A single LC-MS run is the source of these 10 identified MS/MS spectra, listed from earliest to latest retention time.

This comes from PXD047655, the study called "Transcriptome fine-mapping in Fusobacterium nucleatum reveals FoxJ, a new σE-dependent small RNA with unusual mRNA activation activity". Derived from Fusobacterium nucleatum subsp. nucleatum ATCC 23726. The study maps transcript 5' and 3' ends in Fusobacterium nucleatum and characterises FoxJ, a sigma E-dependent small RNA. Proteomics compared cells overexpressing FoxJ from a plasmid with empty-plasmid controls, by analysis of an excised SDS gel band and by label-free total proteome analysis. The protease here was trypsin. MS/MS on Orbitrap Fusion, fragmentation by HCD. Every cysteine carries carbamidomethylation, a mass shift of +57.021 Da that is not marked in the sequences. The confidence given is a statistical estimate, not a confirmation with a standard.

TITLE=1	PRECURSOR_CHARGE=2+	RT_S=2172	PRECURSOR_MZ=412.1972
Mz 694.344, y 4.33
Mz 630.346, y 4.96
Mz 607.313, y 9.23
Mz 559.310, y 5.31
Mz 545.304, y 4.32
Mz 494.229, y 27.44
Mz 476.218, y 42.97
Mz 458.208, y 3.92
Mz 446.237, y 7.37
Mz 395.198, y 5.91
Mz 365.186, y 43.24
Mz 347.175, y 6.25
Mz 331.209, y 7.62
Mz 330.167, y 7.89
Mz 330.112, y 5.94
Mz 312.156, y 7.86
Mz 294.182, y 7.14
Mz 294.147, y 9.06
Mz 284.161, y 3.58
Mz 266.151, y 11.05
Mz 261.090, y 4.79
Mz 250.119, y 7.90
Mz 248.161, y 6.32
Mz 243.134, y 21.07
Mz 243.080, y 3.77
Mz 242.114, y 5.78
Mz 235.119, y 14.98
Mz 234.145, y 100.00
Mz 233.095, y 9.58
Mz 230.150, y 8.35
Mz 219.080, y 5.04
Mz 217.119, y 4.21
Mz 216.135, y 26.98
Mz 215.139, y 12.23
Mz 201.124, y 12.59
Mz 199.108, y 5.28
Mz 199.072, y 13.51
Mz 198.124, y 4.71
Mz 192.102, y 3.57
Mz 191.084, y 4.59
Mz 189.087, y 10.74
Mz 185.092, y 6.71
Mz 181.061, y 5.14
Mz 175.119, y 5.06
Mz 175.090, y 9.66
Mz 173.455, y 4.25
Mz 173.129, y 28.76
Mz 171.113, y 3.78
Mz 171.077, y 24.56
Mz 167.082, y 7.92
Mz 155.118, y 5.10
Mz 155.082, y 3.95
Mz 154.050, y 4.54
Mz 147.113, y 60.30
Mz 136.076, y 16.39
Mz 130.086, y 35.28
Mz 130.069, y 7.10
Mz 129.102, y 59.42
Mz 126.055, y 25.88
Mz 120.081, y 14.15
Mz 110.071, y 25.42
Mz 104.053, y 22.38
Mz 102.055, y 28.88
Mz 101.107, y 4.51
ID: ESLEMSK
Reliability: 99%
Precursor error: +0.6 ppm
Fragment assignments:
147.113,y1
234.145,y2
365.186,y3
494.229,y4
607.313,y5
694.344,y6
330.167,b3
129.102,y1-H2O
130.086,y1-NH3
216.135,y2-H2O
217.119,y2-NH3
347.175,y3-H2O
476.218,y4-H2O
199.072,b2-H2O
312.156,b3-H2O
102.055,a1
189.087,a2
173.129,int SL-CO
191.084,int MS-CO
201.124,int SL
215.139,int LE-CO
219.080,int MS
233.095,int EM-CO
243.080,int EM-H2O
243.134,int LE
261.090,int EM
101.107,imm(K)
104.053,imm(M)

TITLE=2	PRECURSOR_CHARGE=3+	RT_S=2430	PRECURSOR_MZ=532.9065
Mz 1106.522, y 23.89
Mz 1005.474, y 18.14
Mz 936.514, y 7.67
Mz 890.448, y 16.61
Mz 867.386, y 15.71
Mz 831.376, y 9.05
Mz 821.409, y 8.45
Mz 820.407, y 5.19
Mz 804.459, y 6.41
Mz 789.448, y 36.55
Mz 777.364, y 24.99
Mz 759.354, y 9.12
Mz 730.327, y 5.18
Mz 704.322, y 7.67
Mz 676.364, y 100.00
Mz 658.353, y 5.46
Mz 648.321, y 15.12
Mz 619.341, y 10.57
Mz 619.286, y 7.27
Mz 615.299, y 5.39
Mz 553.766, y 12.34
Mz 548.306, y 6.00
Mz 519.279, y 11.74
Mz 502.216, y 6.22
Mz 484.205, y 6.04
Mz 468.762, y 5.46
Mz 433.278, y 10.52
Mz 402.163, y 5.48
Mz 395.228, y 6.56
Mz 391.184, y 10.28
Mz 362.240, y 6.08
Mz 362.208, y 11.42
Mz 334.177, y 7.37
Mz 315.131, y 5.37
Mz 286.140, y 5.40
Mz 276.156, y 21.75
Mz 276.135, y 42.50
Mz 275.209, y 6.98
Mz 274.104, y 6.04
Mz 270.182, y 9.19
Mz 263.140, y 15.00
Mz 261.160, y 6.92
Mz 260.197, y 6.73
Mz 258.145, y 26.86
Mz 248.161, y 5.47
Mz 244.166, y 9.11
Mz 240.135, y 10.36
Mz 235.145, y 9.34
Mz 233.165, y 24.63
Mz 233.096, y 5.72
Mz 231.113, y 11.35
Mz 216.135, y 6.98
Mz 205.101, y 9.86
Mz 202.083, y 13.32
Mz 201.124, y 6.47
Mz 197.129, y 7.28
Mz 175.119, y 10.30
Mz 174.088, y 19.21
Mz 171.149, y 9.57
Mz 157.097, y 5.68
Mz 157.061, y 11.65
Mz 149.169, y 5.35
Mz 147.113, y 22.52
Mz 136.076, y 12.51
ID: NSGTMTDIEEKDEK
Reliability: 99%
Precursor error: -0.5 ppm
Fragment assignments:
147.113,y1
276.156,y2
391.184,y3
519.279,y4
648.321,y5
777.364,y6
890.448,y7
1005.474,y8
1106.522,y9
553.766,y9^2
619.286,y10^2
202.083,b2
258.145,y2-H2O
759.354,y6-H2O
174.088,a2
502.216,int EEKD

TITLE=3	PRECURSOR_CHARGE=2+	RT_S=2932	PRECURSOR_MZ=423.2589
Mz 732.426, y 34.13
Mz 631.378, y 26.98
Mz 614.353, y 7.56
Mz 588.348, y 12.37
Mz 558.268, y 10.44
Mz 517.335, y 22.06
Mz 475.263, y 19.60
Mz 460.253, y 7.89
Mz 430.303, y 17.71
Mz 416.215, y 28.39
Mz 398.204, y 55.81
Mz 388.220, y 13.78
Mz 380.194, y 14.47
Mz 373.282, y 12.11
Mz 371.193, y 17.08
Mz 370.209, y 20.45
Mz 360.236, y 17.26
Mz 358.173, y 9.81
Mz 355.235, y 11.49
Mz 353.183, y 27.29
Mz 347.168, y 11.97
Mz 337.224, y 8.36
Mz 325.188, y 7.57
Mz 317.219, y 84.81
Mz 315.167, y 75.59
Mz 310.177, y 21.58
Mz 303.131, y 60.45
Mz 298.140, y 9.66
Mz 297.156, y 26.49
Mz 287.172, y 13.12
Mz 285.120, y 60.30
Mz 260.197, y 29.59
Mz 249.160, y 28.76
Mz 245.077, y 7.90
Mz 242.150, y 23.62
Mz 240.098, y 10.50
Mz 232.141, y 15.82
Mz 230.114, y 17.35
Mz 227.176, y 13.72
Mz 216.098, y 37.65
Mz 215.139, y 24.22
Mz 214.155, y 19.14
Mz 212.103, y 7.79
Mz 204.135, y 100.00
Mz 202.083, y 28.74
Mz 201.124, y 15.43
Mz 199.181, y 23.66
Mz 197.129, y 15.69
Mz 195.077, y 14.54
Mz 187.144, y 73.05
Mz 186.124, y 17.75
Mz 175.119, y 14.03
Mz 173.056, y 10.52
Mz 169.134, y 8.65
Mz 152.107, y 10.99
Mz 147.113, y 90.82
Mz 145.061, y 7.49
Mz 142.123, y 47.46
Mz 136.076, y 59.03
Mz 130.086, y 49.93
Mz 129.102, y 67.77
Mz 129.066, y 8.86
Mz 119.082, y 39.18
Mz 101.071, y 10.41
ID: ITNSLIGK
Reliability: 99%
Precursor error: +1.7 ppm
Fragment assignments:
147.113,y1
204.135,y2
317.219,y3
430.303,y4
517.335,y5
631.378,y6
732.426,y7
215.139,b2
416.215,b4
129.102,y1-H2O
130.086,y1-NH3
186.124,y2-H2O
614.353,y6-NH3
197.129,b2-H2O
398.204,b4-H2O
187.144,a2
388.220,a4
285.120,int TNS-H2O
297.156,int NSL-H2O
303.131,int TNS
315.167,int NSL

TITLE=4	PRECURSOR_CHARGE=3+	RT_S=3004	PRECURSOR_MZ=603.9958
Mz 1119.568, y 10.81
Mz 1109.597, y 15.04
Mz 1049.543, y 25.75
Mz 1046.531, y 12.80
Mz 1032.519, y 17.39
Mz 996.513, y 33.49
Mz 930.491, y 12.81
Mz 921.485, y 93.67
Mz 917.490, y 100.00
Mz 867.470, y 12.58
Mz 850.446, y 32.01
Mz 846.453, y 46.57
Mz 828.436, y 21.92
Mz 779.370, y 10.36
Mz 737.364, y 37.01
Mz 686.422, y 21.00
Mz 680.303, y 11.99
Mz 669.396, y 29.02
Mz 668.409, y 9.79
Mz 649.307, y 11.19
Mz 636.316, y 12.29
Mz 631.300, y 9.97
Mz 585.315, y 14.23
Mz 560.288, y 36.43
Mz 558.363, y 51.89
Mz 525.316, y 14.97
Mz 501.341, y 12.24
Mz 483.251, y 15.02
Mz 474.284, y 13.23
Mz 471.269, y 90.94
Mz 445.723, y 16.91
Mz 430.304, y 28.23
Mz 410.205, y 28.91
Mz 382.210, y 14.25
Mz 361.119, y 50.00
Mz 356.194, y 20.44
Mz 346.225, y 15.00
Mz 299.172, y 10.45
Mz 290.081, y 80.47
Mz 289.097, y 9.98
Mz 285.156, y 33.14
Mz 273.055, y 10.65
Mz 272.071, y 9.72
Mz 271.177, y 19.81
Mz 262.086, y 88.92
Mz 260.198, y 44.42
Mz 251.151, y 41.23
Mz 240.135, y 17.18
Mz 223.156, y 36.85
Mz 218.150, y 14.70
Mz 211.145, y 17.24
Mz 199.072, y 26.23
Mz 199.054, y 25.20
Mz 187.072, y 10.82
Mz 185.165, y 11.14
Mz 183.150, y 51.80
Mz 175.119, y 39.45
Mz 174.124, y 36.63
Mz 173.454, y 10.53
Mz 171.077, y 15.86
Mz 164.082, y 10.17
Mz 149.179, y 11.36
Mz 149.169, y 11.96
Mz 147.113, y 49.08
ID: HLIVIDPGHGGKDPGAAR
Reliability: 90%
Precursor error: +0.6 ppm
Fragment assignments:
175.119,y1
471.269,y5
828.436,y9
483.251,y10^2
1119.568,y12
560.288,y12^2
251.151,b2
346.225,b3-H2O
223.156,a2
Probably mixed in: CEACQGAGILK (2+, m/z 603.78): y1 147.113, y2 260.198, b2 290.081, b3 361.119, y4 430.304, y5 501.341, y6 558.363, y7 686.422, y8 846.453, y9 917.490, y10 1046.531

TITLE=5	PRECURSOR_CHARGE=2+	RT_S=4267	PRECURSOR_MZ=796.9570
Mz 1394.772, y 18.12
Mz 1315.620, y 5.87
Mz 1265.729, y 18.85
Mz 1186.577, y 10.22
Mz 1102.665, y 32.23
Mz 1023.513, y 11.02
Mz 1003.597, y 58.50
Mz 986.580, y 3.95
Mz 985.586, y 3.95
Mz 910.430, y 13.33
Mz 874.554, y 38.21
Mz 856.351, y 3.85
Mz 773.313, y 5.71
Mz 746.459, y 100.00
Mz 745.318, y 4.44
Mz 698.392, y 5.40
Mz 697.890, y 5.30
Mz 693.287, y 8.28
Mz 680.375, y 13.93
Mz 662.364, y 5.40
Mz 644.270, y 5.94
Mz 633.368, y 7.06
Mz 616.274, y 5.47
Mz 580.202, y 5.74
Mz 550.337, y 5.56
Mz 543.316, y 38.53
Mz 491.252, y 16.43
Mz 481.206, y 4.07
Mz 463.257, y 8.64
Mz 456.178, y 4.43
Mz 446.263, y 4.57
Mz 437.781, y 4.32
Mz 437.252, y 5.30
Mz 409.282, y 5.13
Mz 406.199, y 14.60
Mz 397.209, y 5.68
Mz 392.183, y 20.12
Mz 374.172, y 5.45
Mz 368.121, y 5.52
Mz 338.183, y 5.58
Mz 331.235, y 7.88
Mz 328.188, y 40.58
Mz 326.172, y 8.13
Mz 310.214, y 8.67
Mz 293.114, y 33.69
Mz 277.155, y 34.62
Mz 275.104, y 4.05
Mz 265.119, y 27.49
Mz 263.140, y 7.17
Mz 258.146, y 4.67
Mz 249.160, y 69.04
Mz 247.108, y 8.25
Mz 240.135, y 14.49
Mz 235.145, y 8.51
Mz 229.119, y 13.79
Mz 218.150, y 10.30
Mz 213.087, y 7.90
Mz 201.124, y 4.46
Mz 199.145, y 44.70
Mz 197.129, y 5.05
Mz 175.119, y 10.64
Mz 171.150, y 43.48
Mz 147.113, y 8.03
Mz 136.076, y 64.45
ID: VVEYVEKPVIVYR
Reliability: 99%
Precursor error: +1.3 ppm
Fragment assignments:
175.119,y1
338.183,y2
437.252,y3
550.337,y4
746.459,y6
874.554,y7
437.781,y7^2
1003.597,y8
1102.665,y9
1265.729,y10
633.368,y10^2
1394.772,y11
697.890,y11^2
199.145,b2
328.188,b3
491.252,b4
985.586,y8-H2O
171.150,a2
463.257,a4
197.129,int PV
201.124,int VE-CO
229.119,int VE
235.145,int YV-CO
240.135,int EK-H2O
258.146,int EK
263.140,int YV
265.119,int EY-CO
275.104,int EY-H2O
293.114,int EY
310.214,int PVI
374.172,int VEY-H2O
392.183,int VEY
409.282,int PVIV
136.076,imm(Y)
698.392,y11^2 13C
Probably mixed in: LYEYLDDHPDIAK (2+, m/z 796.39): y1 147.113, y2 218.150, b2 277.155, y3 331.235, b3 406.199, y4 446.263, y5 543.316, y6 680.375, y8 910.430, y9 1023.513, y10 1186.577, y11 1315.620

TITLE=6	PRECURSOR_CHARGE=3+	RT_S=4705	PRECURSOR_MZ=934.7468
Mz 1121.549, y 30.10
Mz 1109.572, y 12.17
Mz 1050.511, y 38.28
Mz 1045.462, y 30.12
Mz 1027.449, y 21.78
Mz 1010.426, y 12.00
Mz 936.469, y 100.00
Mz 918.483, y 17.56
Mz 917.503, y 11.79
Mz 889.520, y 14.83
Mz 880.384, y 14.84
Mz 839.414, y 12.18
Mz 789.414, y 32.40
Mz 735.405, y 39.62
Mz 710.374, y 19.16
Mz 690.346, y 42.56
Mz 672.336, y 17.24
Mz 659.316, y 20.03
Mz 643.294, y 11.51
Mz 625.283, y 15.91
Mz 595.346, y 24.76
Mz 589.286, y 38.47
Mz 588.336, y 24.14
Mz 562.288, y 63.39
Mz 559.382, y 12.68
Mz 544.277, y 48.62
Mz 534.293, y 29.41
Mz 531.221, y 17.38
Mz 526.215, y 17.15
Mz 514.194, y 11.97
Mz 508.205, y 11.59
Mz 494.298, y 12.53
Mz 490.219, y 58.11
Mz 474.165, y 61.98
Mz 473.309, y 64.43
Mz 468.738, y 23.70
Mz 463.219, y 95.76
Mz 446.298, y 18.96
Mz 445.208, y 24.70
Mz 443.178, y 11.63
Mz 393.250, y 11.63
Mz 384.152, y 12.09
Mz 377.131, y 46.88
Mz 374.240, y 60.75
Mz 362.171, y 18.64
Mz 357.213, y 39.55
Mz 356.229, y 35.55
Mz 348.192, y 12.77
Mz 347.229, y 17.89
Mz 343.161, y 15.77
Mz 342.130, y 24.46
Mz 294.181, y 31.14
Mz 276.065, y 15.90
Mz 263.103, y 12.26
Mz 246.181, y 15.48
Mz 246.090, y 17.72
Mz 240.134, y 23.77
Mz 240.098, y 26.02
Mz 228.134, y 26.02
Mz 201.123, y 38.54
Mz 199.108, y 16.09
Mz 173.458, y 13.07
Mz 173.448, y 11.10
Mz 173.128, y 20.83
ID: EQEKPDGNFPTCDYANPEDTTVFK
Reliability: 90%
Precursor error: +2.1 ppm
Fragment assignments:
294.181,y2
393.250,y3
494.298,y4
595.346,y5
710.374,y6
839.414,y7
936.469,y8
468.738,y8^2
1050.511,y9
1121.549,y10
1045.462,b9
240.098,b2-H2O
880.384,b8-H2O
1027.449,b9-H2O
342.130,int PED
348.192,int TVF
384.152,int PDGN
443.178,int PEDT
474.165,int PTCD
531.221,int PDGNF
643.294,int PEDTTV

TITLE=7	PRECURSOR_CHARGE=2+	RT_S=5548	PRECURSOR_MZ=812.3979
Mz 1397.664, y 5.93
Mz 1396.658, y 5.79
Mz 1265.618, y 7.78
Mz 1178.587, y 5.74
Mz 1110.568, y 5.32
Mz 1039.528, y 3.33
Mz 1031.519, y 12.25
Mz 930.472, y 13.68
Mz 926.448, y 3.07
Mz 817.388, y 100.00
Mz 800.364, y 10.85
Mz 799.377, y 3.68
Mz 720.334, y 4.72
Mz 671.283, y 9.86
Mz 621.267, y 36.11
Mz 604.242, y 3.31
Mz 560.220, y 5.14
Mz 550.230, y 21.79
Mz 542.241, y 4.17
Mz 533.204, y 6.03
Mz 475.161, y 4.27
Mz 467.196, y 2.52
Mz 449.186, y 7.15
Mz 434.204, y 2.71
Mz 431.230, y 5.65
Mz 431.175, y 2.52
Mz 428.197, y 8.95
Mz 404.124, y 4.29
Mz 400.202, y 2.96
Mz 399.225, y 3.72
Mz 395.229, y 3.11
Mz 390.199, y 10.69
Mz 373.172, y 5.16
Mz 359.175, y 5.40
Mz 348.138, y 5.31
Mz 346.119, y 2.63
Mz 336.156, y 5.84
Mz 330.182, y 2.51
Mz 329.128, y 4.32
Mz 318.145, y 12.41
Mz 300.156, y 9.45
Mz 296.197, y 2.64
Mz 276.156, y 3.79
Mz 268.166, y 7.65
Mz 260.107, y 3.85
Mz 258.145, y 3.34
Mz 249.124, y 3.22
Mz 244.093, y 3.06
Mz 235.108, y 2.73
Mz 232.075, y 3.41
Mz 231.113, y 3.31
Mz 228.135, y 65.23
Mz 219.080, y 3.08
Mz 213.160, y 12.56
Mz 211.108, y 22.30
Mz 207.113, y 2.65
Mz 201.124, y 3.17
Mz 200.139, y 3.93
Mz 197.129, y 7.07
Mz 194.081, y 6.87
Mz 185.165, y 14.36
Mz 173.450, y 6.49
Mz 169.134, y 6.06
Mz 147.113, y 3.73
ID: VQMSFTLPVACNEK
Reliability: 99%
Precursor error: +1.0 ppm
Fragment assignments:
147.113,y1
276.156,y2
390.199,y3
550.230,y4
621.267,y5
720.334,y6
817.388,y7
930.472,y8
1031.519,y9
1178.587,y10
1265.618,y11
1396.658,y12
228.135,b2
359.175,b3
258.145,y2-H2O
373.172,y3-NH3
533.204,y4-NH3
604.242,y5-NH3
799.377,y7-H2O
800.364,y7-NH3
211.108,b2-NH3
428.197,b4-H2O
200.139,a2
169.134,int PV-CO
197.129,int PV
207.113,int SF-CO
219.080,int MS
231.113,int FT-H2O
232.075,int AC
235.108,int SF
244.093,int NE
249.124,int FT
260.107,int QM
268.166,int PVA
318.145,int SFT-H2O
336.156,int SFT
346.119,int ACN
404.124,int CNE
467.196,int MSFT
475.161,int ACNE
542.241,int PVACN
671.283,int PVACNE
1397.664,y12 13C

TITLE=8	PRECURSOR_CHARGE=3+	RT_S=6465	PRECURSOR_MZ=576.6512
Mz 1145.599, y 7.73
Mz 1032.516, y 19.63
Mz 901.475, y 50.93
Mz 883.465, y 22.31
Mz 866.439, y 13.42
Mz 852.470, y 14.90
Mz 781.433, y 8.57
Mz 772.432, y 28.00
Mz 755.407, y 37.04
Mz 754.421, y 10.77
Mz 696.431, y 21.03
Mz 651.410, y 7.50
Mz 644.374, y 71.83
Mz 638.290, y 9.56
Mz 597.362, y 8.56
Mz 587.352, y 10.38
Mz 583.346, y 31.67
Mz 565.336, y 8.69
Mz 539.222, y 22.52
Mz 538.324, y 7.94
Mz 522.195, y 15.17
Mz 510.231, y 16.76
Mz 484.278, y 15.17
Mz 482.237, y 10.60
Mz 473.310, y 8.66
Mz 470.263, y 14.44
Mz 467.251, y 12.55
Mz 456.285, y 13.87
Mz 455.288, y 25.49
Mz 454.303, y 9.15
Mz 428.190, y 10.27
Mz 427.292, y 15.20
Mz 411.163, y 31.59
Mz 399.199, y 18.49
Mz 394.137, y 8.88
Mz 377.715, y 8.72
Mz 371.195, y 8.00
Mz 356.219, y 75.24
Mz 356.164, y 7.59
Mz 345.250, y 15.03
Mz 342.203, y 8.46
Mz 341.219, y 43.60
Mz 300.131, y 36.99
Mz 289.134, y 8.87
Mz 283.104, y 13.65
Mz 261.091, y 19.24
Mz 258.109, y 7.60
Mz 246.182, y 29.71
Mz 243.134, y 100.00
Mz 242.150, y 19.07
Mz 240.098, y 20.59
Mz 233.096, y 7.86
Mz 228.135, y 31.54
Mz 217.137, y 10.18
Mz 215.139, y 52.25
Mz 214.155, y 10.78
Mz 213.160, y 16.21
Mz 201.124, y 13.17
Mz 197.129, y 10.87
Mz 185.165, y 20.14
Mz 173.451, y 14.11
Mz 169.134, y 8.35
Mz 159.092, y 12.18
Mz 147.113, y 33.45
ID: LELVQLMEQGNQVVK
Reliability: 99%
Precursor error: +1.7 ppm
Fragment assignments:
147.113,y1
246.182,y2
345.250,y3
473.310,y4
587.352,y5
644.374,y6
772.432,y7
901.475,y8
1032.516,y9
1145.599,y10
243.134,b2
356.219,b3
455.288,b4
583.346,b5
696.431,b6
456.285,y4-NH3
755.407,y7-NH3
883.465,y8-H2O
565.336,b5-H2O
215.139,a2
427.292,a4
185.165,int LV-CO
213.160,int LV
214.155,int QL-CO
228.135,int VQ
233.096,int ME-CO
240.098,int EQ-H2O
242.150,int QL
258.109,int EQ
261.091,int ME
300.131,int QGN
341.219,int LVQ
342.203,int ELV
399.199,int GNQV
428.190,int QGNQ
454.303,int LVQL
470.263,int ELVQ

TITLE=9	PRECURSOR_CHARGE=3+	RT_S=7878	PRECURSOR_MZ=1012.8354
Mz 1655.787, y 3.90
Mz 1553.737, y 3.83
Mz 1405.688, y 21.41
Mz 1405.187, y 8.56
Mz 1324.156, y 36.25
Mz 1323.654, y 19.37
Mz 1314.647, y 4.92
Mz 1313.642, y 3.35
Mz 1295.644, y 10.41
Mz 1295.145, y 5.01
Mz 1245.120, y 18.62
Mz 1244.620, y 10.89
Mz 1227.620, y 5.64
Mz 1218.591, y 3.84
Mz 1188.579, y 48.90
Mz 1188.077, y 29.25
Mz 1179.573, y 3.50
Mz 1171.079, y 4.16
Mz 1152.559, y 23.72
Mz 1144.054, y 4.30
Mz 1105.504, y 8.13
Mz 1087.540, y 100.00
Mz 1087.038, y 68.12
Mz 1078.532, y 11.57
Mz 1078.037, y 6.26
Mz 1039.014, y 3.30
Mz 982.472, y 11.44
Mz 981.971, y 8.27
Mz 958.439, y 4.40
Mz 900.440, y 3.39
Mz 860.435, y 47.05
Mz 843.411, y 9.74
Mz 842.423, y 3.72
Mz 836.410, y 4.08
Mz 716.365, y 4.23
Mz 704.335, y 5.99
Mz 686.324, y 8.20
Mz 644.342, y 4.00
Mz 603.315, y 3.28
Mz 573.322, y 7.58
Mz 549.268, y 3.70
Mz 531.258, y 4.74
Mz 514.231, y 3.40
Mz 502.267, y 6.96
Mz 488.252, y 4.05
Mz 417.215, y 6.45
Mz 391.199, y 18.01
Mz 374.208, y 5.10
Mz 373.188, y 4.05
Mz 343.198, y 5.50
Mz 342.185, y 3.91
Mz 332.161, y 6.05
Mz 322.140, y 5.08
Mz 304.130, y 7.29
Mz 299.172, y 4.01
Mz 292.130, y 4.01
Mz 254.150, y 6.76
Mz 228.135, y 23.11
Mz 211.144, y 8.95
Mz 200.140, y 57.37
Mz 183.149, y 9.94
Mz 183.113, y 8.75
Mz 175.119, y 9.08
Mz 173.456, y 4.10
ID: NLYGTLAMPIYQTSTFIFDSAEQGGRR
Reliability: 99%
Precursor error: +1.1 ppm
Fragment assignments:
175.119,y1
573.322,y5
860.435,y8
836.410,y15^2
900.440,y16^2
981.971,y17^2
1087.038,y19^2
1152.559,y20^2
1188.077,y21^2
1244.620,y22^2
1295.145,y23^2
1323.654,y24^2
1405.187,y25^2
228.135,b2
391.199,b3
549.268,b5
842.423,y8-H2O
843.411,y8-NH3
958.439,y9-NH3
1105.504,y10-NH3
1218.591,y11-NH3
1078.037,y19-H2O^2
1078.532,y19-NH3^2
1144.054,y20-NH3^2
1179.573,y21-NH3^2
1314.647,y24-H2O^2
373.188,b3-H2O
531.258,b5-H2O
644.342,b6-H2O
716.365,b7-NH3
200.140,a2
183.149,int PI-CO
211.144,int PI
292.130,int YQ
304.130,int YGT-H2O
322.140,int YGT
342.185,int MPI
343.198,int GTLA
374.208,int PIY
417.215,int TLAM
502.267,int PIYQ
603.315,int PIYQT
982.472,y17^2 13C
1087.540,y19^2 13C
1188.579,y21^2 13C
1245.120,y22^2 13C
1295.644,y23^2 13C
1324.156,y24^2 13C
1405.688,y25^2 13C

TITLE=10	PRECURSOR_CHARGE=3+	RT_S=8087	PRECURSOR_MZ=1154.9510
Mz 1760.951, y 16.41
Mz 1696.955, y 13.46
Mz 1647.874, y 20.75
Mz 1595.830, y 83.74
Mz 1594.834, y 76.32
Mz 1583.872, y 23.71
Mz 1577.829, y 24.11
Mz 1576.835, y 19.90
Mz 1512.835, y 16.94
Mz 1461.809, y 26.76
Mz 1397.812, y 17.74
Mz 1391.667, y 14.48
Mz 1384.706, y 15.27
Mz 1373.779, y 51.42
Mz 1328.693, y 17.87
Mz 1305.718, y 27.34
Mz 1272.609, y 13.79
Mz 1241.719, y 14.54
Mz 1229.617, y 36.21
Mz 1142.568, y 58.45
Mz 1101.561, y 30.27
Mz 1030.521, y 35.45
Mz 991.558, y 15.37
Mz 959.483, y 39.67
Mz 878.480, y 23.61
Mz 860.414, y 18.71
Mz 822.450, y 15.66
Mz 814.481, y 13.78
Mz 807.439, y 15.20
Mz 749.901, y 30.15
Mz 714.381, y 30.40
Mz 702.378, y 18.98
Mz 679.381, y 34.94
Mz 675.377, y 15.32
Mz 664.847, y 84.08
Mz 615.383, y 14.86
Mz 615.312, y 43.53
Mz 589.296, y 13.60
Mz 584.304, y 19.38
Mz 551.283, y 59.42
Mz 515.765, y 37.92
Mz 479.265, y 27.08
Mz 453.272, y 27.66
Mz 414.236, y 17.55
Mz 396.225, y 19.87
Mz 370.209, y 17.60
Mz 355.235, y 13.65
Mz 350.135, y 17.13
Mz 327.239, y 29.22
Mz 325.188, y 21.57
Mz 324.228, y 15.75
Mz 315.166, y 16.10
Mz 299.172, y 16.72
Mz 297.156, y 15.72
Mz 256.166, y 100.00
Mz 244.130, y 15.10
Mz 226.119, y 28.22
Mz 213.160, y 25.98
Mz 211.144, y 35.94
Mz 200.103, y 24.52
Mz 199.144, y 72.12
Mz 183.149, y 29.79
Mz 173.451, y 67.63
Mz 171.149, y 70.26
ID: VVGVSATGEELYADVVILADGVNSLLAQSLGM[Oxidation]KK
Reliability: 90%
Precursor error: -0.5 ppm
Fragment assignments:
479.265,y4
679.381,y6
807.439,y7
878.480,y8
991.558,y9
1305.718,y12
1461.809,y14
1576.835,y15
1647.874,y16
1760.951,y17
199.144,b2
256.166,b3
355.235,b4
1391.667,b14
615.383,y6-CH4SO
814.481,y8-CH4SO
1241.719,y12-CH4SO
1397.812,y14-CH4SO
1512.835,y15-CH4SO
1583.872,y16-CH4SO
1696.955,y17-CH4SO
1595.830,y31-NH3^2
171.149,a2
327.239,a4
226.119,int GVS-H2O
244.130,int GVS
297.156,int NSL-H2O
315.166,int NSL
350.135,int YAD
414.236,int VNSL
1577.829,y15 13C